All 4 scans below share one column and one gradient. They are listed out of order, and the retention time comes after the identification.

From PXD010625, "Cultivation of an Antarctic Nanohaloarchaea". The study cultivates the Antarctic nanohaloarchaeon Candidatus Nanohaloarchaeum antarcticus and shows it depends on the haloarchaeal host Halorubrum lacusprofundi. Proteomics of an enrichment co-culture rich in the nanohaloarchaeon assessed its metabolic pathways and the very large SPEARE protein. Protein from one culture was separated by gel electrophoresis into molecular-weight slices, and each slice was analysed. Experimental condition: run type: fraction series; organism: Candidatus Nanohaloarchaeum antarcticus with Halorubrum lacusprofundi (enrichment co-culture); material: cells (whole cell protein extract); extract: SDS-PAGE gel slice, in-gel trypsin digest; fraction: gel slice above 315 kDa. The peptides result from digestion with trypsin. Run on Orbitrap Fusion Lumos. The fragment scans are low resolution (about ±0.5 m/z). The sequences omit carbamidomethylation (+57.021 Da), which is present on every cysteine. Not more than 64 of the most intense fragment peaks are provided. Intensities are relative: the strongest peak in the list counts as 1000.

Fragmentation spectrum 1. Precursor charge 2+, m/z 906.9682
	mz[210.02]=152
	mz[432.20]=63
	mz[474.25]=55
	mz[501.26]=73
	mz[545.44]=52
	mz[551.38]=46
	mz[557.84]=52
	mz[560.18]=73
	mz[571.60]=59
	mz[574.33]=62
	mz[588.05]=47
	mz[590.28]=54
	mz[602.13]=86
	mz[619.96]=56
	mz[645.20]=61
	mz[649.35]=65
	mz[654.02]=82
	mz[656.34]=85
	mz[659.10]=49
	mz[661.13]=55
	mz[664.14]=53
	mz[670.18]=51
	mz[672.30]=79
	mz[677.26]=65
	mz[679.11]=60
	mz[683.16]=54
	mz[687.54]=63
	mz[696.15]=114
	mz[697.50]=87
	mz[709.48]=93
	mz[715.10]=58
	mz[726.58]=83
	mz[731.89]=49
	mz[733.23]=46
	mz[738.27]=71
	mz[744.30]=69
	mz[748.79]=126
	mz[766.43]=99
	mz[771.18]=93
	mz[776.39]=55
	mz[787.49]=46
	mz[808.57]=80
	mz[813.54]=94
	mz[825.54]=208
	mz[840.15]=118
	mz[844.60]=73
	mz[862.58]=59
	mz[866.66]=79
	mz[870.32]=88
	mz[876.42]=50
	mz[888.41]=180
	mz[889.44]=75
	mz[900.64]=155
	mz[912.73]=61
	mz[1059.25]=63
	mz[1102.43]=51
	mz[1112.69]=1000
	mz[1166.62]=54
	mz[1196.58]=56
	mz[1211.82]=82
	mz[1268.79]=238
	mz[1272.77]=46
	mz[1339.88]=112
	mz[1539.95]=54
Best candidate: LCEAAGVPDGVVNVVTGR [very strong, 99%]
Peak annotations:
	mz[210.02]=152 "unknown"
	mz[432.20]=63 "y4"
	mz[474.25]=55 "b4"
	mz[501.26]=73 "unknown"
	mz[545.44]=52 "b5"
	mz[551.38]=46 "unknown"
	mz[557.84]=52 "unknown"
	mz[560.18]=73 "unknown"
	mz[571.60]=59 "unknown"
	mz[574.33]=62 "a6"
	mz[588.05]=47 "unknown"
	mz[590.28]=54 "unknown"
	mz[602.13]=86 "unknown"
	mz[619.96]=56 "unknown"
	mz[645.20]=61 "unknown"
	mz[649.35]=65 "unknown"
	mz[654.02]=82 "unknown"
	mz[656.34]=85 "unknown"
	mz[659.10]=49 "unknown"
	mz[661.13]=55 "unknown"
	mz[664.14]=53 "unknown"
	mz[670.18]=51 "unknown"
	mz[672.30]=79 "unknown"
	mz[677.26]=65 "unknown"
	mz[679.11]=60 "unknown"
	mz[683.16]=54 "unknown"
	mz[687.54]=63 "unknown"
	mz[696.15]=114 "unknown"
	mz[697.50]=87 "unknown"
	mz[709.48]=93 "unknown"
	mz[715.10]=58 "unknown"
	mz[726.58]=83 "y7-H2O"
	mz[731.89]=49 "unknown"
	mz[733.23]=46 "unknown"
	mz[738.27]=71 "unknown"
	mz[744.30]=69 "unknown"
	mz[748.79]=126 "unknown"
	mz[766.43]=99 "unknown"
	mz[771.18]=93 "unknown"
	mz[776.39]=55 "unknown"
	mz[787.49]=46 "unknown"
	mz[808.57]=80 "unknown"
	mz[813.54]=94 "unknown"
	mz[825.54]=208 "y8-H2O"
	mz[840.15]=118 "unknown"
	mz[844.60]=73 "unknown"
	mz[862.58]=59 "unknown"
	mz[866.66]=79 "unknown"
	mz[870.32]=88 "unknown"
	mz[876.42]=50 "unknown"
	mz[888.41]=180 "unknown"
	mz[889.44]=75 "unknown"
	mz[900.64]=155 "y9"
	mz[912.73]=61 "unknown"
	mz[1059.25]=63 "unknown"
	mz[1102.43]=51 "unknown"
	mz[1112.69]=1000 "y11"
	mz[1166.62]=54 "unknown"
	mz[1196.58]=56 "unknown"
	mz[1211.82]=82 "y12"
	mz[1268.79]=238 "y13"
	mz[1272.77]=46 "unknown"
	mz[1339.88]=112 "y14"
	mz[1539.95]=54 "y16"
Eluted at 34.5 min

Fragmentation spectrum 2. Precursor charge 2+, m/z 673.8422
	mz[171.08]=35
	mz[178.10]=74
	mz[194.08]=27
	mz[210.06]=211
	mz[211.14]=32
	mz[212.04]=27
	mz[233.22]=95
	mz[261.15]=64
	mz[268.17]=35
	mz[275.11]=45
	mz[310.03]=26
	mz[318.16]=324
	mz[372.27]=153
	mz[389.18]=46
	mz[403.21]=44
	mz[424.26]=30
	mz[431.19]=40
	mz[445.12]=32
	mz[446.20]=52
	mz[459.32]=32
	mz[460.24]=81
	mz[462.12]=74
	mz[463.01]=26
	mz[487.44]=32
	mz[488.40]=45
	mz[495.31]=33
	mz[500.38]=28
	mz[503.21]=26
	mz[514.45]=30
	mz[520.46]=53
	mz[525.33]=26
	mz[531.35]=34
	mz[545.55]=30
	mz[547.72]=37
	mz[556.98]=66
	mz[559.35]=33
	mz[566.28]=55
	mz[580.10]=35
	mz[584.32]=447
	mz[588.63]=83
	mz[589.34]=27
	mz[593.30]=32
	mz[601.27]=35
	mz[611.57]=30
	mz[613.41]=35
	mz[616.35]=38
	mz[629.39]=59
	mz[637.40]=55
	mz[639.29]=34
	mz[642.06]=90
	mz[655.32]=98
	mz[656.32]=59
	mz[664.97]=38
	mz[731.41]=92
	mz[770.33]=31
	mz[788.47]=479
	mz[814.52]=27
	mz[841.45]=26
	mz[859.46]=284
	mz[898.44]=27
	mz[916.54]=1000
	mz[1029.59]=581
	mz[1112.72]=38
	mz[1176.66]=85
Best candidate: AVM[Oxidation]LGAGFPDGPAK [very strong, 99%]
Peak annotations:
	mz[171.08]=35 "b2"
	mz[178.10]=74 "unknown"
	mz[194.08]=27 "unknown"
	mz[210.06]=211 "unknown"
	mz[211.14]=32 "unknown"
	mz[212.04]=27 "unknown"
	mz[233.22]=95 "unknown"
	mz[261.15]=64 "unknown"
	mz[268.17]=35 "unknown"
	mz[275.11]=45 "unknown"
	mz[310.03]=26 "unknown"
	mz[318.16]=324 "b3"
	mz[372.27]=153 "y4"
	mz[389.18]=46 "unknown"
	mz[403.21]=44 "a4"
	mz[424.26]=30 "unknown"
	mz[431.19]=40 "b4"
	mz[445.12]=32 "unknown"
	mz[446.20]=52 "unknown"
	mz[459.32]=32 "unknown"
	mz[460.24]=81 "a5"
	mz[462.12]=74 "unknown"
	mz[463.01]=26 "unknown"
	mz[487.44]=32 "y5"
	mz[488.40]=45 "b5"
	mz[495.31]=33 "unknown"
	mz[500.38]=28 "unknown"
	mz[503.21]=26 "unknown"
	mz[514.45]=30 "unknown"
	mz[520.46]=53 "unknown"
	mz[525.33]=26 "unknown"
	mz[531.35]=34 "a6"
	mz[545.55]=30 "unknown"
	mz[547.72]=37 "unknown"
	mz[556.98]=66 "unknown"
	mz[559.35]=33 "b6"
	mz[566.28]=55 "y6-H2O"
	mz[580.10]=35 "unknown"
	mz[584.32]=447 "y6"
	mz[588.63]=83 "y12++"
	mz[589.34]=27 "unknown"
	mz[593.30]=32 "unknown"
	mz[601.27]=35 "unknown"
	mz[611.57]=30 "unknown"
	mz[613.41]=35 "unknown"
	mz[616.35]=38 "b7"
	mz[629.39]=59 "unknown"
	mz[637.40]=55 "unknown"
	mz[639.29]=34 "unknown"
	mz[642.06]=90 "unknown"
	mz[655.32]=98 "unknown"
	mz[656.32]=59 "unknown"
	mz[664.97]=38 "precursor-H2O++"
	mz[731.41]=92 "y7"
	mz[770.33]=31 "y8-H2O"
	mz[788.47]=479 "y8"
	mz[814.52]=27 "unknown"
	mz[841.45]=26 "y9-H2O"
	mz[859.46]=284 "y9"
	mz[898.44]=27 "y10-H2O"
	mz[916.54]=1000 "y10"
	mz[1029.59]=581 "y11"
	mz[1112.72]=38 "unknown"
	mz[1176.66]=85 "y12"
Eluted at 31.2 min

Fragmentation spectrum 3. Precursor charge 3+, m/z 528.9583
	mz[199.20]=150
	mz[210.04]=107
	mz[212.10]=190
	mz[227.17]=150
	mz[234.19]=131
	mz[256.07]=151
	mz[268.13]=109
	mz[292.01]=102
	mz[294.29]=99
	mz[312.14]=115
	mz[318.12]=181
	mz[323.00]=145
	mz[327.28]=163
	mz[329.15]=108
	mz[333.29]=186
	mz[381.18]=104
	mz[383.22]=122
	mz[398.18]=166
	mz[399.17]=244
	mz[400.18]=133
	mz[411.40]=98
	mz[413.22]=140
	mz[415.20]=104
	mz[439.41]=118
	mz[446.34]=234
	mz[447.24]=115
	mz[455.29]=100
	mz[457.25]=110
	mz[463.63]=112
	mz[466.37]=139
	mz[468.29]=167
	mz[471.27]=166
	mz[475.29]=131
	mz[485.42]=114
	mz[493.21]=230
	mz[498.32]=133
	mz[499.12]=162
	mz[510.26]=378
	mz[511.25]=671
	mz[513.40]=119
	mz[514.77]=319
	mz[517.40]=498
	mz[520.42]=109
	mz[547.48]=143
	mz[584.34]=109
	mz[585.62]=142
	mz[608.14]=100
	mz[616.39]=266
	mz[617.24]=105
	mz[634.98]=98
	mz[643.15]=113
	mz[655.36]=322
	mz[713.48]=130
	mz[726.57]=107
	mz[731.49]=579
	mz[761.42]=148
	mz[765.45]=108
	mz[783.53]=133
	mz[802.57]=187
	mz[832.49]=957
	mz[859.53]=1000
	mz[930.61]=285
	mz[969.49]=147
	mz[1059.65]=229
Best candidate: AAIAAQEAGADVAIVSK [very strong, 99%]
Peak annotations:
	mz[199.20]=150 "unknown"
	mz[210.04]=107 "unknown"
	mz[212.10]=190 "unknown"
	mz[227.17]=150 "unknown"
	mz[234.19]=131 "y2"
	mz[256.07]=151 "unknown"
	mz[268.13]=109 "unknown"
	mz[292.01]=102 "unknown"
	mz[294.29]=99 "unknown"
	mz[312.14]=115 "unknown"
	mz[318.12]=181 "unknown"
	mz[323.00]=145 "unknown"
	mz[327.28]=163 "b4"
	mz[329.15]=108 "unknown"
	mz[333.29]=186 "y3"
	mz[381.18]=104 "unknown"
	mz[383.22]=122 "unknown"
	mz[398.18]=166 "unknown"
	mz[399.17]=244 "unknown"
	mz[400.18]=133 "unknown"
	mz[411.40]=98 "unknown"
	mz[413.22]=140 "unknown"
	mz[415.20]=104 "unknown"
	mz[439.41]=118 "unknown"
	mz[446.34]=234 "y4"
	mz[447.24]=115 "unknown"
	mz[455.29]=100 "unknown"
	mz[457.25]=110 "unknown"
	mz[463.63]=112 "unknown"
	mz[466.37]=139 "unknown"
	mz[468.29]=167 "unknown"
	mz[471.27]=166 "unknown"
	mz[475.29]=131 "unknown"
	mz[485.42]=114 "b11++"
	mz[493.21]=230 "unknown"
	mz[498.32]=133 "a6"
	mz[499.12]=162 "unknown"
	mz[510.26]=378 "unknown"
	mz[511.25]=671 "unknown"
	mz[513.40]=119 "unknown"
	mz[514.77]=319 "unknown"
	mz[517.40]=498 "y5"
	mz[520.42]=109 "unknown"
	mz[547.48]=143 "unknown"
	mz[584.34]=109 "unknown"
	mz[585.62]=142 "unknown"
	mz[608.14]=100 "unknown"
	mz[616.39]=266 "y6"
	mz[617.24]=105 "y6 M+1"
	mz[634.98]=98 "unknown"
	mz[643.15]=113 "unknown"
	mz[655.36]=322 "b7"
	mz[713.48]=130 "unknown"
	mz[726.57]=107 "unknown"
	mz[731.49]=579 "y7"
	mz[761.42]=148 "unknown"
	mz[765.45]=108 "b9-H2O"
	mz[783.53]=133 "b9"
	mz[802.57]=187 "y8"
	mz[832.49]=957 "unknown"
	mz[859.53]=1000 "y9"
	mz[930.61]=285 "y10"
	mz[969.49]=147 "b11"
	mz[1059.65]=229 "y11"
Eluted at 30.0 min

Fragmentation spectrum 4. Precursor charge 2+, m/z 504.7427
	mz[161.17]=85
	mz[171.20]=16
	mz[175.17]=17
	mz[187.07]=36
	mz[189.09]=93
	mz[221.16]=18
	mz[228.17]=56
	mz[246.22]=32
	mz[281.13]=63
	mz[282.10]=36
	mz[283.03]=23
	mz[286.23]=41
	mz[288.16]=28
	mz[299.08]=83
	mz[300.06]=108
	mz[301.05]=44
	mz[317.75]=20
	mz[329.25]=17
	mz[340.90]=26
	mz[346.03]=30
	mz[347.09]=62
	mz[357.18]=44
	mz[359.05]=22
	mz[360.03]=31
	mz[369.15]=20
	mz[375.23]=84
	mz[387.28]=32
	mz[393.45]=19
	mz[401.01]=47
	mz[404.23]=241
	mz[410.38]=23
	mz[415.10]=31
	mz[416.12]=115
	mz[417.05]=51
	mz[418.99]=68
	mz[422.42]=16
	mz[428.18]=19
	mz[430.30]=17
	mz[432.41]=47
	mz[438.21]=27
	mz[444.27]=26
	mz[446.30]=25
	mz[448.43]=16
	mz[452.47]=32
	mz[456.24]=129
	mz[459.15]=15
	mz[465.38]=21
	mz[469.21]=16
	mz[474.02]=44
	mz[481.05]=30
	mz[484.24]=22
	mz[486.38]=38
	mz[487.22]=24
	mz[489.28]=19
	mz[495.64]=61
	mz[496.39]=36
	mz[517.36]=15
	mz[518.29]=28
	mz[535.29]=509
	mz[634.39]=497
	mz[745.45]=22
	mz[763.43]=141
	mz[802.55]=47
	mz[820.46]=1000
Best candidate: STGEVMGTAR [very strong, 99%]
Peak annotations:
	mz[161.17]=85 "a2"
	mz[171.20]=16 "unknown"
	mz[175.17]=17 "y1"
	mz[187.07]=36 "unknown"
	mz[189.09]=93 "b2"
	mz[221.16]=18 "unknown"
	mz[228.17]=56 "unknown"
	mz[246.22]=32 "unknown"
	mz[281.13]=63 "unknown"
	mz[282.10]=36 "unknown"
	mz[283.03]=23 "unknown"
	mz[286.23]=41 "unknown"
	mz[288.16]=28 "unknown"
	mz[299.08]=83 "unknown"
	mz[300.06]=108 "unknown"
	mz[301.05]=44 "unknown"
	mz[317.75]=20 "unknown"
	mz[329.25]=17 "unknown"
	mz[340.90]=26 "unknown"
	mz[346.03]=30 "unknown"
	mz[347.09]=62 "unknown"
	mz[357.18]=44 "b4-H2O"
	mz[359.05]=22 "unknown"
	mz[360.03]=31 "unknown"
	mz[369.15]=20 "unknown"
	mz[375.23]=84 "b4"
	mz[387.28]=32 "y4-NH3"
	mz[393.45]=19 "unknown"
	mz[401.01]=47 "unknown"
	mz[404.23]=241 "y4"
	mz[410.38]=23 "unknown"
	mz[415.10]=31 "unknown"
	mz[416.12]=115 "unknown"
	mz[417.05]=51 "unknown"
	mz[418.99]=68 "unknown"
	mz[422.42]=16 "unknown"
	mz[428.18]=19 "unknown"
	mz[430.30]=17 "unknown"
	mz[432.41]=47 "unknown"
	mz[438.21]=27 "unknown"
	mz[444.27]=26 "unknown"
	mz[446.30]=25 "a5"
	mz[448.43]=16 "unknown"
	mz[452.47]=32 "unknown"
	mz[456.24]=129 "b5-H2O"
	mz[459.15]=15 "unknown"
	mz[465.38]=21 "unknown"
	mz[469.21]=16 "unknown"
	mz[474.02]=44 "unknown"
	mz[481.05]=30 "unknown"
	mz[484.24]=22 "unknown"
	mz[486.38]=38 "unknown"
	mz[487.22]=24 "unknown"
	mz[489.28]=19 "unknown"
	mz[495.64]=61 "unknown"
	mz[496.39]=36 "unknown"
	mz[517.36]=15 "unknown"
	mz[518.29]=28 "y5-NH3"
	mz[535.29]=509 "y5"
	mz[634.39]=497 "y6"
	mz[745.45]=22 "unknown"
	mz[763.43]=141 "y7"
	mz[802.55]=47 "unknown"
	mz[820.46]=1000 "y8"
Eluted at 22.1 min